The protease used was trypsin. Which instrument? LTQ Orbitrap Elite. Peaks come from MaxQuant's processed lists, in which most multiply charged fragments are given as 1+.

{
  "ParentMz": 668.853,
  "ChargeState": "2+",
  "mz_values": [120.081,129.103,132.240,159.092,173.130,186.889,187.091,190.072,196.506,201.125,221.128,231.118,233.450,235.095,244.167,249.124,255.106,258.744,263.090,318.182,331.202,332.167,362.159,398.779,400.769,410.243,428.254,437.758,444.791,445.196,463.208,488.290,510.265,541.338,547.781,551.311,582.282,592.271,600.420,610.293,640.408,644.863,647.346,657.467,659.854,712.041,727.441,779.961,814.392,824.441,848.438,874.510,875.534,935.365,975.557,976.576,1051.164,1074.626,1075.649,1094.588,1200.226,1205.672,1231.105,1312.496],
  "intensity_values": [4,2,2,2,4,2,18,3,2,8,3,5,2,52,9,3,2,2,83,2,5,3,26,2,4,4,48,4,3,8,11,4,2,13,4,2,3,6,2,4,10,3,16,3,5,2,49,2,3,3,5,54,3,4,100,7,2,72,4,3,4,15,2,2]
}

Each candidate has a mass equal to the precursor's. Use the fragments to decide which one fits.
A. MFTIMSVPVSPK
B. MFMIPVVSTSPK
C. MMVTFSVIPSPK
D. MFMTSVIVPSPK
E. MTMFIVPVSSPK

C, namely MMVTFSVIPSPK. Ion types: b and y; matched: 3 for A, 3 for B, 14 for C, 5 for D and 3 for E.

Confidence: high
Peak labels:
244.167 y2
331.202 y3
428.254 y4
541.338 y5
640.408 y6
727.441 y7
874.510 y8
437.758 y8++
975.557 y9
1074.626 y10
1205.672 y11
263.090 b2
362.159 b3
463.208 b4
129.103 y1-H2O
410.243 y4-H2O
445.196 b4-H2O
592.271 b5-H2O
235.095 a2
659.854 prec-H2O++
173.130 internal VT-CO
201.125 internal VT
221.128 internal TF-CO
231.118 internal MV
249.124 internal TF
332.167 internal MVT
120.081 imm(F)